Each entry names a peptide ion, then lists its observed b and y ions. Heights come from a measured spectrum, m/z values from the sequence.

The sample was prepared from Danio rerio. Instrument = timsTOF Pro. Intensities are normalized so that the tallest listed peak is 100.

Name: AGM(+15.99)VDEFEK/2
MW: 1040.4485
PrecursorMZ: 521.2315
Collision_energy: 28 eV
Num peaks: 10
276.101 90 b(3)
276.155 63 y(2)
375.170 11 b(4)
423.224 99 y(3)
552.266 49 y(4)
667.293 37 y(5)
766.308 33 b(7)
766.362 100 y(6)
913.397 40 y(7)
970.419 42 y(8)

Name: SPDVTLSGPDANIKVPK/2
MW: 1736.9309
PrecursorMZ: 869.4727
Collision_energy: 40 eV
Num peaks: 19
244.166 66 y(2)
300.119 100 b(3)
343.234 19 y(3)
399.187 69 b(4)
471.329 36 y(4)
500.235 16 b(5)
584.413 31 y(5)
613.319 61 b(6)
698.456 36 y(6)
700.351 62 b(7)
757.373 46 b(8)
769.493 68 y(7)
969.452 27 b(10)
981.573 15 y(9)
1038.594 38 y(10)
1125.626 12 y(11)
1267.616 14 b(13)
1339.758 12 y(13)
1494.780 38 b(15)

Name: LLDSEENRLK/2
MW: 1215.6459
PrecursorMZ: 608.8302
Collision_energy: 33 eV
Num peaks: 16
227.175 32 b(2)
260.197 3 y(2)
342.202 100 b(3)
416.298 15 y(3)
429.234 25 b(4)
530.341 77 y(4)
558.277 15 b(5)
659.383 63 y(5)
687.320 21 b(6)
788.426 36 y(6)
801.362 4 b(7)
875.458 54 y(7)
957.464 17 b(8)
990.485 67 y(8)
1070.548 11 b(9)
1103.569 13 y(9)

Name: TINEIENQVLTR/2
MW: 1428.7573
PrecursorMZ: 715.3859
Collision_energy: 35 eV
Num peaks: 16
215.139 44 b(2)
276.167 40 y(2)
329.182 26 b(3)
389.251 69 y(3)
458.225 49 b(4)
488.319 33 y(4)
571.309 56 b(5)
616.378 63 y(5)
700.351 26 b(6)
730.421 67 y(6)
859.463 100 y(7)
972.547 47 y(8)
1041.521 42 b(9)
1101.590 17 y(9)
1154.605 47 b(10)
1215.633 65 y(10)

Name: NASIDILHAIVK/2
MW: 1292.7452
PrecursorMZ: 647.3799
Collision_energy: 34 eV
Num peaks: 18
273.119 37 b(3)
359.265 11 y(3)
386.203 67 b(4)
430.302 99 y(4)
501.230 83 b(5)
567.361 94 y(5)
614.314 16 b(6)
680.445 69 y(6)
727.398 56 b(7)
793.529 10 y(7)
864.457 10 b(8)
908.556 100 y(8)
935.495 11 b(9)
1021.640 34 y(9)
1048.579 12 b(10)
1108.672 40 y(10)
1147.647 29 b(11)
1179.710 35 y(11)

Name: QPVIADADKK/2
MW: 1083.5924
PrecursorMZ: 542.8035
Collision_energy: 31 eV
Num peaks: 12
226.119 22 b(2)
275.208 100 y(2)
325.187 23 b(3)
390.235 14 y(3)
461.272 79 y(4)
509.308 14 b(5)
576.299 26 y(5)
647.336 13 y(6)
760.420 36 y(7)
859.488 31 y(8)
938.494 16 b(9)
956.541 6 y(9)